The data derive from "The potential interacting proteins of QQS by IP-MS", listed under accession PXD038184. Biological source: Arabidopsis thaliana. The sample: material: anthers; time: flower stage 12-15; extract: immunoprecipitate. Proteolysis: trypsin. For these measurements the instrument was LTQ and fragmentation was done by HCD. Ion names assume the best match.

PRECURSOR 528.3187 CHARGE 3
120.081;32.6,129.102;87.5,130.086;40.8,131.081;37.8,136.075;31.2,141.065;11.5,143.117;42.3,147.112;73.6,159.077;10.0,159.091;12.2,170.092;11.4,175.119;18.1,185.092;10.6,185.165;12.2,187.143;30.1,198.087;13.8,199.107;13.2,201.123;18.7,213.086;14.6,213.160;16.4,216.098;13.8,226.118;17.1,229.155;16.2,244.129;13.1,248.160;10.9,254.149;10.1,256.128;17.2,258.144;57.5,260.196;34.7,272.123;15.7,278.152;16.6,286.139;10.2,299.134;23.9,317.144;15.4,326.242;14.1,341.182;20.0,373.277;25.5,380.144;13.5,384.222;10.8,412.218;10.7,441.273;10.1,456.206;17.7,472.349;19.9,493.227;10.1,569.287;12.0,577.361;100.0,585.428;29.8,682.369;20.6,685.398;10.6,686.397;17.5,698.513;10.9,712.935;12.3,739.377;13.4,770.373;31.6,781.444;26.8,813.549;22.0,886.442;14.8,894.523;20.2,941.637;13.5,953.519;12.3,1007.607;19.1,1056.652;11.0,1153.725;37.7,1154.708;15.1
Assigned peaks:
y1	147.11
y2	260.20
y3	373.28
y3++	187.14
y4	472.35
y5	585.43
y6	698.51
y7	813.55
y8	941.64
y9	1056.65
y10	1153.73
y10++	577.36
y13++	712.94
b1	159.08
b2	216.10
b3	317.14
y1-H2O	129.10
y1-NH3	130.09
b2-H2O	198.09
b3-H2O	299.13
b4-H2O	412.22
a1	131.08
internal PD-CO	185.09
internal LV-CO	185.17
internal PD	213.09
internal LV	213.16
internal DK	244.13
internal ILV	326.24
internal PDK	341.18
internal PDKD	456.21
internal PDKDI	569.29
Top hit: (cam)-TGTIPDKDILVLIK
Match confidence: 85%
Not ruled out: none of these - 15%
Mods: carbamidomethylation on the N-terminus; Monoisotopic mass: 1581.9342 Da; Mass error: +0.1 ppm; Share of listed intensity explained: 57%; Cleavages seen: 13 of 13; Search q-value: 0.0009; Protein: S-adenosylmethionine synthase 3 (METK3, Q9SJL8); Residues: 325-338; Taxon: Arabidopsis thaliana; Residues whose order the peaks leave open: none